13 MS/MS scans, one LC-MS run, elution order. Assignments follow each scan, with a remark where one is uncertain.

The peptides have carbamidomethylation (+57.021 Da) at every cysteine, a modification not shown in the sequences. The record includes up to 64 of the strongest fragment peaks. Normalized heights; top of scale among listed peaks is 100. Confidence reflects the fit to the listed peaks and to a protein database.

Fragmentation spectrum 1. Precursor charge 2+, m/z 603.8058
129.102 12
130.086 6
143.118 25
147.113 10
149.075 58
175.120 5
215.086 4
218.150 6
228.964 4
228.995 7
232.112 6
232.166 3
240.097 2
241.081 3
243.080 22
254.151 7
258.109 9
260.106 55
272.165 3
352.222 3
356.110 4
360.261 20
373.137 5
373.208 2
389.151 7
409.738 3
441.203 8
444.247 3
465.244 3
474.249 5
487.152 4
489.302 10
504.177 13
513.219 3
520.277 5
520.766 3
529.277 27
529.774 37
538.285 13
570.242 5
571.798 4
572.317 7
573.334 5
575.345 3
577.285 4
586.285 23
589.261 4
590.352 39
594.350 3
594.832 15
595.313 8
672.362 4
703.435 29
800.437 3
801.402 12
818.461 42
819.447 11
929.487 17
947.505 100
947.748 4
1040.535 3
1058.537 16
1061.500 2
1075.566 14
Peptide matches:
- MQEDITEK[Methyl]AK - good, 90%
Mods: methylation on K8
Elemental formula: C50H87N13O19S
Matched peaks: 947.505: y8, 260.106: b2, 818.461: y7, 590.352: y5, 529.774: y9-NH3²⁺, 703.435: y6, 529.277: y9-H2O²⁺, 243.080: b2-NH3, 360.261: y3, 929.487: y8-H2O, 1058.537: y9-NH3, 1075.566: y9, 504.177: b4, 538.285: y9²⁺, 129.102: y1-H2O, 147.113: y1, 489.302: y4, 258.109: internal-QE, 389.151: b3, 232.112: a2, 218.150: y2, 130.086: y1-NH3, 373.137: internal-QED, 487.152: b4-NH3, 352.222: y6²⁺, 444.247: internal-TEK[Methyl]A, 409.738: y7²⁺, 240.097: internal-QE-H2O, 373.208: internal-TEK[Methyl]

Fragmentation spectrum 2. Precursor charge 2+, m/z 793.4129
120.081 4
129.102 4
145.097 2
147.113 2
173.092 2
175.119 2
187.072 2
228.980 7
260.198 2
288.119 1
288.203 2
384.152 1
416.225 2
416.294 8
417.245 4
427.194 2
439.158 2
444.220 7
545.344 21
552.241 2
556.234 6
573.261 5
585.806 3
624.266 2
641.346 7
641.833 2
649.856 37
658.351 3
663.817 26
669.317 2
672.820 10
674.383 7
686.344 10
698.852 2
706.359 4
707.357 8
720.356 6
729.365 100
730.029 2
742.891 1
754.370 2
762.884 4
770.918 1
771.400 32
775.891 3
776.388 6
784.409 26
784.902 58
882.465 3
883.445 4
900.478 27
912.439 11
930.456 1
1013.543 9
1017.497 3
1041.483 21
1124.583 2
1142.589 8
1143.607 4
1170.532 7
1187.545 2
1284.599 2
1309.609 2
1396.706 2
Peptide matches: not identified

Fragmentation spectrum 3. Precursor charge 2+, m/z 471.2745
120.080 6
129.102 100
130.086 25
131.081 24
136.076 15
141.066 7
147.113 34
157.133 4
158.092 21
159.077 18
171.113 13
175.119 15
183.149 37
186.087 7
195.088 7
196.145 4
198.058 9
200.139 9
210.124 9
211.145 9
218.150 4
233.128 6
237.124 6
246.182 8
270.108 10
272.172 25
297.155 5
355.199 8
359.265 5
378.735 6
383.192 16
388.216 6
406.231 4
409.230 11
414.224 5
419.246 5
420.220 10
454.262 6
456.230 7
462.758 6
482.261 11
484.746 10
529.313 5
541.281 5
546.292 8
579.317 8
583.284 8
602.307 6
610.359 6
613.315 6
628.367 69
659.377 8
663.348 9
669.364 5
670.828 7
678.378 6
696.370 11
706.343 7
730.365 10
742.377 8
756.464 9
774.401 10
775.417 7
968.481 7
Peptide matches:
- NAKPGDIVK - firm, 99%
Mods: none
Elemental formula: C41H72N12O13
Matched peaks: 129.102: y1-H2O, 628.367: y6, 147.113: y1, 130.086: y1-NH3, 158.092: a2, 383.192: internal-PGDI, 696.370: b7, 482.261: internal-PGDIV, 270.108: internal-PGD, 756.464: y7, 246.182: y2, 583.284: b6, 186.087: b2, 378.735: y7²⁺, 610.359: y6-H2O, 462.758: prec-NH3²⁺, 297.155: b3-NH3, 359.265: y3

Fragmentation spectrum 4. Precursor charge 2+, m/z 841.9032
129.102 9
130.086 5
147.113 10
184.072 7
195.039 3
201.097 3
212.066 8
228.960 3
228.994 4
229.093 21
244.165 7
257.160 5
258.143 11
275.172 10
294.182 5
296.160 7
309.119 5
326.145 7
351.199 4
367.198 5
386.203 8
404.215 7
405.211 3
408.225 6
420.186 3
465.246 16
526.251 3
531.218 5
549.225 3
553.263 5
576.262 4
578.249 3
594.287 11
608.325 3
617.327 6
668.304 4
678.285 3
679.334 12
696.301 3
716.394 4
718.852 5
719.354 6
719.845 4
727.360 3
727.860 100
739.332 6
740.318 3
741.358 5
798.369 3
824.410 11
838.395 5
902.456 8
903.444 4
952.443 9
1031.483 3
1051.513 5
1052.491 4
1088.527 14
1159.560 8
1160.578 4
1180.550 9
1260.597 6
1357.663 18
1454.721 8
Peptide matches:
- NNPPTAGQ[Deamidated]GEVNVEQK - good, 95%
Mods: deamidation on Q8
Elemental formula: C69H111N21O28
Matched peaks: 727.860: y14²⁺, 229.093: b2, 1357.663: y13, 1088.527: y10, 679.334: y13²⁺, 258.143: y2-NH3, 147.113: y1, 275.172: y2, 129.102: y1-H2O, 1159.560: y11, 1454.721: y14, 212.066: b2-NH3, 386.203: y3-H2O, 902.456: y8, 404.215: y3, 296.160: internal-PPT, 326.145: b3, 1260.597: y12, 617.327: y5, 719.354: y14-NH3²⁺, 257.160: y2-H2O, 718.852: y14-H2O²⁺, 553.263: internal-PPTAGQ[Deamidated], 309.119: b3-NH3, 130.086: y1-NH3, 367.198: internal-PPTA, 716.394: y6, 201.097: a2

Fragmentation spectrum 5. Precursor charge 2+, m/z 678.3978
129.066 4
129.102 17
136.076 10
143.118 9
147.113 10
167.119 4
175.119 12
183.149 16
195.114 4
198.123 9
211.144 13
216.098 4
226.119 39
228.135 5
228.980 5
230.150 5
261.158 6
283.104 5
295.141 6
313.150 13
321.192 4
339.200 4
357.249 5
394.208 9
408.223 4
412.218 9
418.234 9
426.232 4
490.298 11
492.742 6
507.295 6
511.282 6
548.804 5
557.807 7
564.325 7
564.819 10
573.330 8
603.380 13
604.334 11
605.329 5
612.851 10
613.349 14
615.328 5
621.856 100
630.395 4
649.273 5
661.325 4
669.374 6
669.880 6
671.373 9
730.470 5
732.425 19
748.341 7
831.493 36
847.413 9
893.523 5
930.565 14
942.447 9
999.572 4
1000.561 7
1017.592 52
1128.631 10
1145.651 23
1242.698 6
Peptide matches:
- IPQSVVELSK[Methyl]NK - good, 85%
Mods: methylation on K10
Elemental formula: C60H106N16O19
Matched peaks: 621.856: y11²⁺, 1017.592: y9, 226.119: internal-PQ, 831.493: y7, 1145.651: y10, 732.425: y6, 129.102: y1-H2O, 183.149: a2, 613.349: y11-H2O²⁺+i, 930.565: y8, 313.150: internal-PQS, 603.380: y5, 211.144: b2, 490.298: y4, 1128.631: y10-NH3, 147.113: y1, 564.819: y10-NH3²⁺, 612.851: y11-H2O²⁺, 412.218: internal-PQSV, 198.123: internal-PQ-CO, 573.330: y10²⁺, 1000.561: y9-NH3, 564.325: y10-H2O²⁺, 669.880: prec-NH3²⁺, 507.295: b5-H2O, 261.158: y2, 295.141: internal-PQS-H2O, 1242.698: y11, 230.150: internal-SK[Methyl], 426.232: b4, 216.098: internal-QS, 339.200: b3, 321.192: b3-H2O, 408.223: b4-H2O

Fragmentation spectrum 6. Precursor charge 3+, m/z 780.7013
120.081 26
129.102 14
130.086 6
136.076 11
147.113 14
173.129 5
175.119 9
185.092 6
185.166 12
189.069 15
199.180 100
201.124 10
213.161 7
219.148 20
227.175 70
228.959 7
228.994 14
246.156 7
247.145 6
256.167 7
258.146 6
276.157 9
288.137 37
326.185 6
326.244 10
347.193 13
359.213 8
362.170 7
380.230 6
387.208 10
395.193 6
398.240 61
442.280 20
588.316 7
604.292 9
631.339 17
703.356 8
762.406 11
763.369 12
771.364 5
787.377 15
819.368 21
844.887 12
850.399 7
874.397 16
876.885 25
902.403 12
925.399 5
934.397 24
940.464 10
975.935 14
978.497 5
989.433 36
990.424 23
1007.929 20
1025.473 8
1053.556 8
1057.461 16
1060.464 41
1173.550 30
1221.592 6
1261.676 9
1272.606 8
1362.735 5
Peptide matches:
- LIVFDDGTEENEKM[Oxidation]VQEAEK - fair, 75%
Matched peaks: 199.180: a2, 227.175: b2, 120.081: immonium F, 876.885: y15²⁺, 934.397: y16²⁺, 819.368: b14²⁺, 1007.929: y17²⁺, 1057.461: y18²⁺, 129.102: y1-H2O, 147.113: y1, 975.935: y17-CH4SO²⁺, 347.193: y3, 902.403: y16-CH4SO²⁺, 844.887: y15-CH4SO²⁺, 326.244: b3, 604.292: y5, 276.157: y2, 1025.473: y18-CH4SO²⁺, 703.356: b6, 362.170: internal-VFD, 850.399: y7, 258.146: y2-H2O, 130.086: y1-NH3, 1221.592: y10, 978.497: y8, 925.399: y16-H2O²⁺

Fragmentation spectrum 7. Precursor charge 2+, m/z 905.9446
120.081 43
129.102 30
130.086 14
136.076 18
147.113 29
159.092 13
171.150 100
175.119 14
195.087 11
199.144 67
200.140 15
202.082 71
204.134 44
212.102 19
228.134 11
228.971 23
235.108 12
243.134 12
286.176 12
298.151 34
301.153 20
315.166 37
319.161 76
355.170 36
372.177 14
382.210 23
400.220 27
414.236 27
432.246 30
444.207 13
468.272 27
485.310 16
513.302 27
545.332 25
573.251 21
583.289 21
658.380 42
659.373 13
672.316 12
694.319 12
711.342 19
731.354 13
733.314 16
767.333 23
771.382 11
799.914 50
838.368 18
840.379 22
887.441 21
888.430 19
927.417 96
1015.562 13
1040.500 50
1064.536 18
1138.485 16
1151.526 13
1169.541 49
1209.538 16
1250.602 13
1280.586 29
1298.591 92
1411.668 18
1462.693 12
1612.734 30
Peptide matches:
- VVSNIEEISEQDLGHAA - firm, 99%
Mods: none
Elemental formula: C76H123N21O30
Matched peaks: 171.150: a2, 927.417: y9, 1298.591: y12, 202.082: internal-SN, 199.144: b2, 1040.500: y10, 1169.541: y11, 315.166: internal-SNI, 355.170: y4, 298.151: y3, 1612.734: y15, 1280.586: y12-H2O, 400.220: b4, 414.236: internal-VSNI, 513.302: b5, 382.210: b4-H2O, 840.379: y8, 583.289: y6, 301.153: internal-VSN, 711.342: y7, 1411.668: y13, 485.310: a5, 200.140: internal-NI-CO, 372.177: internal-IEE, 444.207: internal-SNIE, 1151.526: y11-H2O, 243.134: internal-IE, 694.319: y7-NH3, 286.176: b3, 228.134: internal-NI, 771.382: b7, 195.087: internal-GH

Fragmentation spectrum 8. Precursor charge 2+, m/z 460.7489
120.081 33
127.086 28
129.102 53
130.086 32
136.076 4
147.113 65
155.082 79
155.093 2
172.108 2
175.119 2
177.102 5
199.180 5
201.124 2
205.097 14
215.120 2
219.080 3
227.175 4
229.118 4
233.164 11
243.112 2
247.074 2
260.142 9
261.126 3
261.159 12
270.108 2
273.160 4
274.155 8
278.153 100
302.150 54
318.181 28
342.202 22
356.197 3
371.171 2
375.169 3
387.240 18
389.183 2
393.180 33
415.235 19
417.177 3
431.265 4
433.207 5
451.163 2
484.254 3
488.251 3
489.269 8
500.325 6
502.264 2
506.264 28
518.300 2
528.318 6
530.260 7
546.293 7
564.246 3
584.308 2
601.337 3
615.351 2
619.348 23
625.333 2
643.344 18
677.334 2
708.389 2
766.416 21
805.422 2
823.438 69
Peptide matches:
- PGFLLDMK - firm, 99%
Mods: none
Elemental formula: C43H69N9O11S
Matched peaks: 278.153: y2, 155.082: b2, 823.438: y7, 147.113: y1, 302.150: b3, 129.102: y1-H2O, 120.081: immonium F, 393.180: y3, 130.086: y1-NH3, 318.181: internal-GFL, 506.264: y4, 127.086: a2, 619.348: y5, 342.202: internal-LLD, 766.416: y6, 415.235: b4, 387.240: a4, 643.344: b6, 205.097: internal-GF, 261.159: internal-FL, 233.164: internal-FL-CO, 260.142: y2-H2O, 489.269: internal-FLLD, 274.155: a3, 528.318: b5, 500.325: a5, 177.102: internal-GF-CO, 199.180: internal-LL-CO, 227.175: internal-LL, 229.118: internal-LD, 431.265: internal-GFLL, 375.169: y3-H2O, 601.337: y5-H2O, 261.126: y2-NH3, 488.251: y4-H2O, 219.080: internal-DM-CO, 805.422: y7-H2O, 615.351: a6, 201.124: internal-LD-CO, 625.333: b6-H2O, 247.074: internal-DM

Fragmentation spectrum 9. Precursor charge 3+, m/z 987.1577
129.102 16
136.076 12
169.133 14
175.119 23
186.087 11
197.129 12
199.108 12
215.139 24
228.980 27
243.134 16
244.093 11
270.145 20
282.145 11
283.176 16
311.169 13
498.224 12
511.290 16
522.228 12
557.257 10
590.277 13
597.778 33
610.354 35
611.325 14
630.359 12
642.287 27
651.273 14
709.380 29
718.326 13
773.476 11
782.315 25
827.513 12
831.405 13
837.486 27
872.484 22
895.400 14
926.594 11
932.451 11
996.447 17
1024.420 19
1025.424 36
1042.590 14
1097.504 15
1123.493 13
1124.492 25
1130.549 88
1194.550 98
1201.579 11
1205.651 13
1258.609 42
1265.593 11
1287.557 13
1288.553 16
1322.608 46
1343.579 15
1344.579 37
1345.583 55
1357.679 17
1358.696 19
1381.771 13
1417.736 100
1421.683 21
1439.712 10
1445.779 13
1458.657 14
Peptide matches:
- VSTPVNWEP[Oxidation]GKEVVVGAPTTLMEAEM[Oxidation]R - speculative, 25%
- VSTPVNW[Oxidation]EPGKEVVVGAPTTLMEAEM[Oxidation]R - speculative, 10%
The peaks do not settle the modification site.
Matched peaks under the best match: 1194.550: y10, 1130.549: y10-CH4SO, 1322.608: y12, 1258.609: y12-CH4SO, 597.778: y10²⁺, 782.315: y6, 175.119: y1, 1421.683: y13, 270.145: b3-H2O, 996.447: y8, 1357.679: y13-CH4SO, 1097.504: y9, 651.273: y5, 895.400: y7, 311.169: internal-PVN, 831.405: y7-CH4SO, 522.228: y4, 1265.593: y11, 932.451: y8-CH4SO, 1439.712: b13

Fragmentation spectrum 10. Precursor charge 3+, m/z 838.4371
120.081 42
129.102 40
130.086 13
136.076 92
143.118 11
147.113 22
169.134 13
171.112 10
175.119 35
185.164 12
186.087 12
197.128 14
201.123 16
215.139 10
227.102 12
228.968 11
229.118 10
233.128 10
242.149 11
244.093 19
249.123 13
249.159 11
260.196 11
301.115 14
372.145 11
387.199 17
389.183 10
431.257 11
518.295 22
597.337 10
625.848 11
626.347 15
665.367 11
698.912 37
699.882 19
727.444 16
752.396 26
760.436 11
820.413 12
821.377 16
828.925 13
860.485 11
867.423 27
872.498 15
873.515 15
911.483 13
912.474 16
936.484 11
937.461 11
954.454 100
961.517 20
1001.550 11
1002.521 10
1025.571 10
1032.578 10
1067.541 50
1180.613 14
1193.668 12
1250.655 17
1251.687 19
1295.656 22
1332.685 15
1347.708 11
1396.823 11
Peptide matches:
- VSKELGLYAAGQDLLSDSFSGNLK as its M+1 isotope - firm, 99%
Mods: none
Elemental formula: C111H178N28O38
Matched peaks: 954.454: y9, 136.076: immonium Y, 1067.541: y10, 120.081: immonium F, 129.102: y1-H2O, 867.423: y8, 752.396: y7, 1295.656: y12, 147.113: y1, 518.295: y5, 244.093: internal-QD, 727.444: b7, 201.123: internal-LS, 872.498: b8-H2O, 1332.685: b13, 1180.613: y11, 301.115: internal-GQD, 130.086: y1-NH3, 186.087: internal-GQ, 431.257: y4, 665.367: y6, 143.118: internal-LG-CO, 260.196: y2, 229.118: internal-DL, 1032.578: b10, 171.112: internal-LG

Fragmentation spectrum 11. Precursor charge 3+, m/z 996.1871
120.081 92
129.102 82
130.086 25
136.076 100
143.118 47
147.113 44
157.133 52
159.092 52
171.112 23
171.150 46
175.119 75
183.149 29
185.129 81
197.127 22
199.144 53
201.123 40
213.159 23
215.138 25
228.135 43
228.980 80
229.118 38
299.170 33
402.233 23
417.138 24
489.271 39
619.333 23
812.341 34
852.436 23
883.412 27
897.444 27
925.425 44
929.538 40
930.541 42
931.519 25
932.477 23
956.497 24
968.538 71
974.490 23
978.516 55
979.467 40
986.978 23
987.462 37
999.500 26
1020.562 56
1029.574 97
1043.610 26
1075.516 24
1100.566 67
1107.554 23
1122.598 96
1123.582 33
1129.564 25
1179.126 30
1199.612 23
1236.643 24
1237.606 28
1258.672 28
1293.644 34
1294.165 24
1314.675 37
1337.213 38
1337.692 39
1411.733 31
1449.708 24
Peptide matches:
- IAESNDLGEPFFLK[Methyl]YLDSPASK[Methyl]EFLK - speculative, 25%
- IAESNDLGEPFFLK[Methyl]YLDSPASKE[Methyl]FLK - speculative, 10%
The peaks do not settle the modification site.
Matched peaks under the best match: 136.076: immonium Y, 1029.574: y17²⁺, 1122.598: y19²⁺, 120.081: immonium F, 129.102: y1-H2O, 185.129: b2, 1020.562: y9, 157.133: a2, 147.113: y1, 1337.213: y23²⁺, 1411.733: y12, 1179.126: y20²⁺, 130.086: y1-NH3, 1236.643: y21²⁺

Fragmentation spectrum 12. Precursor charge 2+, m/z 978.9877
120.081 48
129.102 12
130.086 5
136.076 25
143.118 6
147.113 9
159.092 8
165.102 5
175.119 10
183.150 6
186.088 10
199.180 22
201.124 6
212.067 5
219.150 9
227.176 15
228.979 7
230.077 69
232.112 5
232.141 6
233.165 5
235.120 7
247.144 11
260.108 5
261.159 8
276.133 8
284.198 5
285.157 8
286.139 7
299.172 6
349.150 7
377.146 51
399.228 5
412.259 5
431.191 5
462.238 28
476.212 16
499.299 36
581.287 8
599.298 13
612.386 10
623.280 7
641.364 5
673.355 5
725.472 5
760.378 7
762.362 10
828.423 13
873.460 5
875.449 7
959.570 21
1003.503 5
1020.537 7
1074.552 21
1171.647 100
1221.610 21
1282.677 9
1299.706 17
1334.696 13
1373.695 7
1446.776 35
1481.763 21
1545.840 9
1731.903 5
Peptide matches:
- NN[Deamidated]FVFLFAQLYHPSMK - tentative, 55%
- N[Deamidated]NFVFLFAQLYHPSMK - tentative, 40%
The peaks do not settle the modification site.
Matched peaks under the best match: 230.077: b2, 377.146: b3, 120.081: immonium F, 462.238: y4, 136.076: immonium Y, 1074.552: y9, 1481.763: y12, 1221.610: y10, 476.212: b4, 599.298: y5, 1334.696: y11, 129.102: y1-H2O, 247.144: internal-FV, 762.362: y6, 219.150: internal-FV-CO, 147.113: y1, 261.159: internal-FL, 581.287: y5-H2O, 623.280: b5, 235.120: internal-HP, 875.449: y7, 349.150: a3, 1003.503: y8, 212.067: b2-H2O, 233.165: internal-FL-CO, 130.086: y1-NH3

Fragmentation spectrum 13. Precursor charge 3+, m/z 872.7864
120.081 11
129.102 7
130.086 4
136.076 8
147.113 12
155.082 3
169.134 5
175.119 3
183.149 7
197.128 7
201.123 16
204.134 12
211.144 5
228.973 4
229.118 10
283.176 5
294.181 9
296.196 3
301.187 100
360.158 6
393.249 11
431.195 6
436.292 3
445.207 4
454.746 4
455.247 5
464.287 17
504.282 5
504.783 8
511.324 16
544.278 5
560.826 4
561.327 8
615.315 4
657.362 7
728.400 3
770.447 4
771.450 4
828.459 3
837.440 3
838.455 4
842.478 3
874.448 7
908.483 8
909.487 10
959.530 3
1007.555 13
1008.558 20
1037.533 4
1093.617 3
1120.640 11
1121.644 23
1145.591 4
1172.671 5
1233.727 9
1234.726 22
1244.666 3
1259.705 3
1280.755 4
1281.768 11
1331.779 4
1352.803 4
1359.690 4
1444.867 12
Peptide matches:
- DIMALMQLDLLDVADKEGRPLPY - good, 90%
Mods: none
Elemental formula: C116H190N28O36S2
Matched peaks: 201.123: a2, 229.118: b2, 136.076: immonium Y, 431.195: b4, 360.158: b3, 544.278: b5, 1145.591: y10, 1359.690: y12, 1244.666: y11, 959.530: y8

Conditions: Sample conditions: organism: Metallosphaera javensis; material: whole cells; treatment: none (host monoculture). Peptides were generated by digestion with trypsin. Fragmentation was carried out by HCD, with Orbitrap Exploris 480 as the instrument.